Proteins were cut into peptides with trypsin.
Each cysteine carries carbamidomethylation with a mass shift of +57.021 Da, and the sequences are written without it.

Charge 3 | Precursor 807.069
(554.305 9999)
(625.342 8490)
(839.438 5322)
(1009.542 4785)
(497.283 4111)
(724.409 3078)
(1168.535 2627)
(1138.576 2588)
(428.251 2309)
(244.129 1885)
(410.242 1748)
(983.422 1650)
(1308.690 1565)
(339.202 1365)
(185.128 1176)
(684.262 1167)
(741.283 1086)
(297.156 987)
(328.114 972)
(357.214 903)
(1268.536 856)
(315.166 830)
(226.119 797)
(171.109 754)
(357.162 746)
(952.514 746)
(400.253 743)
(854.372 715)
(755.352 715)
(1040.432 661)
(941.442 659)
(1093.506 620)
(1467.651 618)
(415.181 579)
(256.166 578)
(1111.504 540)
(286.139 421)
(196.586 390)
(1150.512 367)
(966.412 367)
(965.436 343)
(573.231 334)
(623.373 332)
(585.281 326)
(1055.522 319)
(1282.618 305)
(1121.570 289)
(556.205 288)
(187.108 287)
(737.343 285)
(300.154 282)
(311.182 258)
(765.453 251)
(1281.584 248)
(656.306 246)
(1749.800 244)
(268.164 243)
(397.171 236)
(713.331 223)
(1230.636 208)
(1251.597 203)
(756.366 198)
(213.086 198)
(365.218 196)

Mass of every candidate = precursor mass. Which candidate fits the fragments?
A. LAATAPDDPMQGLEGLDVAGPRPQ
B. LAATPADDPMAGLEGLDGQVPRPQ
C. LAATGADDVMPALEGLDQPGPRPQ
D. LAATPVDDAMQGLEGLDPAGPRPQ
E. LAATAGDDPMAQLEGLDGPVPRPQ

Candidate A.

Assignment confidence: secure, 99%
Peak assignments: 185.128 is b2 | 213.086 is internal PD | 226.119 is y2-H2O | 244.129 is y2 | 256.166 is b3 | 286.139 is internal GLD | 300.154 is internal GLE | 311.182 is internal GPR | 315.166 is internal AATA | 328.114 is internal PDD | 339.202 is b4-H2O | 357.214 is b4 | 400.253 is a5 | 410.242 is b5-H2O | 415.181 is internal EGLD | 428.251 is b5 | 497.283 is y4 | 554.305 is y5 | 556.205 is internal PDDPM | 625.342 is y6 | 656.306 is internal PMQGLE | 684.262 is internal PDDPMQ | 724.409 is y7 | 737.343 is b8-H2O | 755.352 is b8 | 839.438 is y8 | 952.514 is y9 | 965.436 is b10-H2O | 1009.542 is y10 | 1093.506 is b11-H2O | 1111.504 is b11 | 1138.576 is y11 | 1150.512 is b12-H2O | 1168.535 is b12 | 1308.690 is y13